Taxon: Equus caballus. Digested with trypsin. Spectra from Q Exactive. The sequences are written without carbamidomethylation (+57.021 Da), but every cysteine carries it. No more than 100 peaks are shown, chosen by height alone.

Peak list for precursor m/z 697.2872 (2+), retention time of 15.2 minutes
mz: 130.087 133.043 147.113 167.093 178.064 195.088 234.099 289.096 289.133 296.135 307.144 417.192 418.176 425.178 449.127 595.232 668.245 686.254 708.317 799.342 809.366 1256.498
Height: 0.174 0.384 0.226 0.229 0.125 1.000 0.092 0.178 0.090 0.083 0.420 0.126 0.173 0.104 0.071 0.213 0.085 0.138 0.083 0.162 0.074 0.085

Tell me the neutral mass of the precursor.
First m/z − 1.00728, then × 2: 1392.560 Da.

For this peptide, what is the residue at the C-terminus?
K = lysine.

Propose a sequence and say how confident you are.
HGTECTLCQCK (0.99)

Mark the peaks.
y1-NH3+ 130.09; immonium C(cam) 133.04; y1+ 147.11; a2+ 167.09; b2+ 195.09; int. CQ 289.10; y2-H2O+ 289.13; b3+ 296.14; y2+ 307.14; y3-H2O+ 417.19; y3-NH3+ 418.18; b4+ 425.18; int. CQC 449.13; y4+ 595.23; b6-H2O+ 668.25; b6+ 686.25; y5+ 708.32; b7+ 799.34; y6+ 809.37; y10+ 1256.50

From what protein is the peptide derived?
Protein kinase C-binding protein NELL2 (NELL2, A0A3Q2I2D6), residues 841 to 851.